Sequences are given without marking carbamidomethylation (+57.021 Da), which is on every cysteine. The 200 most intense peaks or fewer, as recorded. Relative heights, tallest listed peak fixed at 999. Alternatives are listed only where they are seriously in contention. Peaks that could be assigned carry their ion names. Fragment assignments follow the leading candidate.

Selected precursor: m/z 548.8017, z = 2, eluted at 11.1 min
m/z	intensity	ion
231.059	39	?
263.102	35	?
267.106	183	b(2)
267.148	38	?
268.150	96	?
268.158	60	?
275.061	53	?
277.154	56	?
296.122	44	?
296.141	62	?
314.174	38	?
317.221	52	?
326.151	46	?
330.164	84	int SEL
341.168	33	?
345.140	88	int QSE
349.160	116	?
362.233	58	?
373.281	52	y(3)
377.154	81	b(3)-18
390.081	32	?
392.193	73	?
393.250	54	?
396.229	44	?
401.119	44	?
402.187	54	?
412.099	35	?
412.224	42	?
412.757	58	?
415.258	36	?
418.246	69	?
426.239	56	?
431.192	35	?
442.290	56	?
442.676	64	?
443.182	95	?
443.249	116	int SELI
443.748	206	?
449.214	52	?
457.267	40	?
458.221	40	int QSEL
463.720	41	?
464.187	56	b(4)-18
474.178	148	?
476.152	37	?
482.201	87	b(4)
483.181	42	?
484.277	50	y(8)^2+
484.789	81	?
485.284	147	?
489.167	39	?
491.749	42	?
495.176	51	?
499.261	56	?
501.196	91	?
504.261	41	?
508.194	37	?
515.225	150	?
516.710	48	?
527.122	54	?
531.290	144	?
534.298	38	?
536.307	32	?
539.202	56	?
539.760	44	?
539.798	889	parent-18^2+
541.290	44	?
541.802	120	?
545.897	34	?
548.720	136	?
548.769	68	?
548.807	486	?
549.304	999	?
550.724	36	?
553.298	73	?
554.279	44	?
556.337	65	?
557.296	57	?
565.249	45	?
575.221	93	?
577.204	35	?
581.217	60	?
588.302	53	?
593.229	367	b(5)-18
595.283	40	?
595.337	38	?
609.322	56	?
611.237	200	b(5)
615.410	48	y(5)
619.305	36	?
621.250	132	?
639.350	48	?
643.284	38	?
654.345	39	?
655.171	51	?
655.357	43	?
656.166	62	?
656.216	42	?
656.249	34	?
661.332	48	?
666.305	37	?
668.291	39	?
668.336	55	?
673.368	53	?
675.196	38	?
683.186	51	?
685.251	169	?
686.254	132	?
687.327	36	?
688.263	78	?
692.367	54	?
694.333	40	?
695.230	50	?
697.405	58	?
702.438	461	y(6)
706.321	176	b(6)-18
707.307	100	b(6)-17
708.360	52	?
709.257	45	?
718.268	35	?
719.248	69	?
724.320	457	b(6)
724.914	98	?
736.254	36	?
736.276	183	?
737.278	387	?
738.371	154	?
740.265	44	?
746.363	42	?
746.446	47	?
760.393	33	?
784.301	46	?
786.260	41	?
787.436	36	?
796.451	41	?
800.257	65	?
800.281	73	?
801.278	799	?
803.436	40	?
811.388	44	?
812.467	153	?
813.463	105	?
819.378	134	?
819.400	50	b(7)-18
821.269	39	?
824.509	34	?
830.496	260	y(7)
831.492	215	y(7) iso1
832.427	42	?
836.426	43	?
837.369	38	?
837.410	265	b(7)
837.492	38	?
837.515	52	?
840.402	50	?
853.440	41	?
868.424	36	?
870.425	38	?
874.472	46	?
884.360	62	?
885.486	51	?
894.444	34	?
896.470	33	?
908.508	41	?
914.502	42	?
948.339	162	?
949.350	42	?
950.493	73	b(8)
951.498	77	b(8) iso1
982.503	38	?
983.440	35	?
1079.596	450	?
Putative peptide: EHQSELIIK, probability 0.99
Mods: none | Backbone bonds with an ion: 8 of 8 | Protein match: Nucleoporin POM152 (POM152, P39685) | Position in protein: 1020-1028 | Species: Saccharomyces cerevisiae | Precursor neutral mass: 1095.589 Da | Order taken from the database: none

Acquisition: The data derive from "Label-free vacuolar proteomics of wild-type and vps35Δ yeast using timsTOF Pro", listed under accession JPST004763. Sample source (organism): Saccharomyces cerevisiae. Sample details: strain: BY4741; material: isolated vacuoles; genotype: wild type; time: stationary phase. The protease used was trypsin. The instrument was timsTOF Pro.